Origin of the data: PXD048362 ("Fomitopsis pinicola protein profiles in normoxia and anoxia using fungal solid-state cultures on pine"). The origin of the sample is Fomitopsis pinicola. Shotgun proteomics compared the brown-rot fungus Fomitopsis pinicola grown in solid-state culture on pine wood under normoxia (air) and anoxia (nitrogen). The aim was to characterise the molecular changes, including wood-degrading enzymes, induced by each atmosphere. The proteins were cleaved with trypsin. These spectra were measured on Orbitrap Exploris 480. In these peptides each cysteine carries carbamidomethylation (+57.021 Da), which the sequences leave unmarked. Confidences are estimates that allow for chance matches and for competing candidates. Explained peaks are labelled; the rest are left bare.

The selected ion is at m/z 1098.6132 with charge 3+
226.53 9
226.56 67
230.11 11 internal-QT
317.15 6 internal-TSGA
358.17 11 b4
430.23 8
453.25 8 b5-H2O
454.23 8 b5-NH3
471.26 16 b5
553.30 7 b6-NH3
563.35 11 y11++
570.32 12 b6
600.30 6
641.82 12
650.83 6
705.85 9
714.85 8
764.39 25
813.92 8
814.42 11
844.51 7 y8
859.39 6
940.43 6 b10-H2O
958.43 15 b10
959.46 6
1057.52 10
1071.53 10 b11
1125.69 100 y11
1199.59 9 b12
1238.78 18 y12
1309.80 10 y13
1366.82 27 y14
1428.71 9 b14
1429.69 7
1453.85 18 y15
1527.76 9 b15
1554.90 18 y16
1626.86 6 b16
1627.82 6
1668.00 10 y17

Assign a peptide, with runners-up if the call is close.
  SVGNIVTGDDLQTQVVITSGALPALLSLLSSPK, 99%

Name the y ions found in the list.
y8, y11, y12, y13, y14, y15, y16 and y17.

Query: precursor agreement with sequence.
The calculated m/z is 1098.6116, so the error is +1.5 ppm.

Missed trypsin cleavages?
Zero missed sites.